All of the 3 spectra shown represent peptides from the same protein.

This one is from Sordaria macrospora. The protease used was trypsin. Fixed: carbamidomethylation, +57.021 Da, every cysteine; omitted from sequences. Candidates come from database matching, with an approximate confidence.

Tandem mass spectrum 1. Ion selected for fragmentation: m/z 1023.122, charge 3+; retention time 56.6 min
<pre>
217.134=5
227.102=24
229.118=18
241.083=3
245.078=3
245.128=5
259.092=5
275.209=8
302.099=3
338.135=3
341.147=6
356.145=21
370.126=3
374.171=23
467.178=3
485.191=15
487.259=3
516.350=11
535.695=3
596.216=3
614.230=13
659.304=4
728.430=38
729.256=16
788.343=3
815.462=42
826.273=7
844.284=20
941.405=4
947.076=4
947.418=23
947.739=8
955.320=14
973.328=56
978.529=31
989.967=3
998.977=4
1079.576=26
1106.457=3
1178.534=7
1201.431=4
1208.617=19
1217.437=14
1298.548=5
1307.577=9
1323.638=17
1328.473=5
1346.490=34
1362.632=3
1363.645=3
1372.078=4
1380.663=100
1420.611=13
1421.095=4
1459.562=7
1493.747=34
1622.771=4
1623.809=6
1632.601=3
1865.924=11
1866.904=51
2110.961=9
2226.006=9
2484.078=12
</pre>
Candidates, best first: {"VEPEEEEDDEPFEIGDETYSPDQIKK": 0.99}
Identified fragments:
<pre>
217.134=5 [internal PF-CO]
227.102=24 [internal EP]
229.118=18 [b2]
241.083=3 [internal EE-H2O]
245.078=3 [internal ED]
245.128=5 [internal PF]
259.092=5 [internal EE]
275.209=8 [y2]
302.099=3 [internal GDE]
338.135=3 [internal EPE-H2O]
341.147=6 [internal PDQ]
356.145=21 [internal EPE]
370.126=3 [?]
374.171=23 [internal EPF]
467.178=3 [?]
485.191=15 [internal EPEE]
487.259=3 [?]
516.350=11 [y4]
535.695=3 [?]
596.216=3 [?]
614.230=13 [internal PEEEE]
659.304=4 [internal PFEIGD]
728.430=38 [y6]
729.256=16 [internal PEEEED]
788.343=3 [?]
815.462=42 [y7]
826.273=7 [?]
844.284=20 [?]
941.405=4 [?]
947.076=4 [y24(3+)]
947.418=23 [?]
947.739=8 [?]
955.320=14 [?]
973.328=56 [?]
978.529=31 [y8]
989.967=3 [y17-NH3(2+)]
998.977=4 [?]
1079.576=26 [y9]
1106.457=3 [?]
1178.534=7 [?]
1201.431=4 [b10]
1208.617=19 [y10]
1217.437=14 [?]
1298.548=5 [y22-NH3(2+)]
1307.577=9 [?]
1323.638=17 [y11]
1328.473=5 [?]
1346.490=34 [?]
1362.632=3 [y12-H2O]
1363.645=3 [y12-NH3]
1372.078=4 [?]
1380.663=100 [y12]
1420.611=13 [?]
1421.095=4 [?]
1459.562=7 [?]
1493.747=34 [y13]
1622.771=4 [y14]
1623.809=6 [?]
1632.601=3 [?]
1865.924=11 [?]
1866.904=51 [y16]
2110.961=9 [y18]
2226.006=9 [y19]
2484.078=12 [y21]
</pre>

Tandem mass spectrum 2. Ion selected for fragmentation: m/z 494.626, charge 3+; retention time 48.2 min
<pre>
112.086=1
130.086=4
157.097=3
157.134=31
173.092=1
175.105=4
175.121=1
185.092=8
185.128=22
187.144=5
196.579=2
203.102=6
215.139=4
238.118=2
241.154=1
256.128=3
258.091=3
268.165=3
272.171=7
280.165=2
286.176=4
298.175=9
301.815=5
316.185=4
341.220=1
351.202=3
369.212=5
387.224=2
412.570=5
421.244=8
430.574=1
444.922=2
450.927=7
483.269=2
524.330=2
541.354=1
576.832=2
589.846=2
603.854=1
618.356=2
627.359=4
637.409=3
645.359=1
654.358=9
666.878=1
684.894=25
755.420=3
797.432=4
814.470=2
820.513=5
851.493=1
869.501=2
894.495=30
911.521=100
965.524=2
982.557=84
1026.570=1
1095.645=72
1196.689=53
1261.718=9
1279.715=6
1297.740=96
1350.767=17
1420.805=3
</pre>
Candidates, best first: {"LATTLAPCILRPR": 0.99}
Identified fragments:
<pre>
112.086=1 [Imm-R-NH3]
130.086=4 [?]
157.097=3 [?]
157.134=31 [a2]
173.092=1 [internal AT]
175.105=4 [?]
175.121=1 [y1]
185.092=8 [internal TT-H2O]
185.128=22 [b2]
187.144=5 [internal TL-CO]
196.579=2 [?]
203.102=6 [internal TT]
215.139=4 [internal TL]
238.118=2 [?]
241.154=1 [?]
256.128=3 [?]
258.091=3 [internal PC]
268.165=3 [b3-H2O]
272.171=7 [y2]
280.165=2 [?]
286.176=4 [b3]
298.175=9 [internal TTL-H2O]
301.815=5 [?]
316.185=4 [internal TTL]
341.220=1 [?]
351.202=3 [?]
369.212=5 [b4-H2O]
387.224=2 [b4]
412.570=5 [?]
421.244=8 [?]
430.574=1 [?]
444.922=2 [?]
450.927=7 [?]
483.269=2 [y8-NH3(2+)]
524.330=2 [y4-NH3]
541.354=1 [y4]
576.832=2 [?]
589.846=2 [y10-H2O(2+)]
603.854=1 [?]
618.356=2 [?]
627.359=4 [?]
637.409=3 [y5-NH3]
645.359=1 [?]
654.358=9 [?]
666.878=1 [?]
684.894=25 [y12(2+)]
755.420=3 [?]
797.432=4 [?]
814.470=2 [y6]
820.513=5 [?]
851.493=1 [?]
869.501=2 [?]
894.495=30 [y7-NH3]
911.521=100 [y7]
965.524=2 [y8-NH3]
982.557=84 [y8]
1026.570=1 [?]
1095.645=72 [y9]
1196.689=53 [y10]
1261.718=9 [?]
1279.715=6 [?]
1297.740=96 [y11]
1350.767=17 [y12-H2O]
1420.805=3 [?]
</pre>

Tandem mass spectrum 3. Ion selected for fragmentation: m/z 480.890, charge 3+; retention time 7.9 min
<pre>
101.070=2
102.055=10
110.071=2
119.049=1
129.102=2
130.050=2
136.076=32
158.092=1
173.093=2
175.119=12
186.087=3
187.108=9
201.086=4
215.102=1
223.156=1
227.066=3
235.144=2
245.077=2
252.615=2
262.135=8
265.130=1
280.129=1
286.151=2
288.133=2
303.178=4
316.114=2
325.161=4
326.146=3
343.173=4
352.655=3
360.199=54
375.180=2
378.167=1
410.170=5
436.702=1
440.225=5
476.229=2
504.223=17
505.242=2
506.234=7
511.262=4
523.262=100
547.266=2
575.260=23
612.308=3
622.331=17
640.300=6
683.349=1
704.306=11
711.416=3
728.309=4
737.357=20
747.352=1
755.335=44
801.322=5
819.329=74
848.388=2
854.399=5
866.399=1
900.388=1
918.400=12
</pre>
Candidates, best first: {"M(ox)RAEAEDVYGQR": 0.99}
Identified fragments:
<pre>
101.070=2 [Imm-Q]
102.055=10 [Imm-E]
110.071=2 [?]
119.049=1 [?]
129.102=2 [?]
130.050=2 [?]
136.076=32 [Imm-Y]
158.092=1 [y1-NH3]
173.093=2 [internal AE-CO]
175.119=12 [y1]
186.087=3 [internal GQ]
187.108=9 [internal DV-CO]
201.086=4 [internal AE]
215.102=1 [internal DV]
223.156=1 [?]
227.066=3 [internal ED-H2O]
235.144=2 [?]
245.077=2 [internal ED]
252.615=2 [b4(2+)]
262.135=8 [y4(2+)]
265.130=1 [?]
280.129=1 [?]
286.151=2 [y2-NH3]
288.133=2 [b5(2+)]
303.178=4 [y2]
316.114=2 [internal AED]
325.161=4 [?]
326.146=3 [?]
343.173=4 [y3-NH3]
352.655=3 [b6(2+)]
360.199=54 [y3]
375.180=2 [b3]
378.167=1 [internal DVY]
410.170=5 [b7(2+)]
436.702=1 [?]
440.225=5 [b4-CH4SO]
476.229=2 [a4]
504.223=17 [b4]
505.242=2 [?]
506.234=7 [y4-NH3]
511.262=4 [b5-CH4SO]
523.262=100 [y4]
547.266=2 [a5]
575.260=23 [b5]
612.308=3 [?]
622.331=17 [y5]
640.300=6 [b6-CH4SO]
683.349=1 [?]
704.306=11 [b6]
711.416=3 [?]
728.309=4 [?]
737.357=20 [y6]
747.352=1 [?]
755.335=44 [b7-CH4SO]
801.322=5 [b7-H2O]
819.329=74 [b7]
848.388=2 [y7-H2O]
854.399=5 [b8-CH4SO]
866.399=1 [y7]
900.388=1 [b8-H2O]
918.400=12 [b8]
</pre>

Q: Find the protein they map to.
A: Rho-GTPase-activating protein 8 (SMACR_06590, A0A8S9A0T3).

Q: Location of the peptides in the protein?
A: MRAEAEDVYGQR (40-51), VEPEEEEDDEPFEIGDETYSPDQIKK (184-209), LATTLAPCILRPR (630-642).

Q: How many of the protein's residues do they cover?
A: 51 of 879 residues; coverage 6%.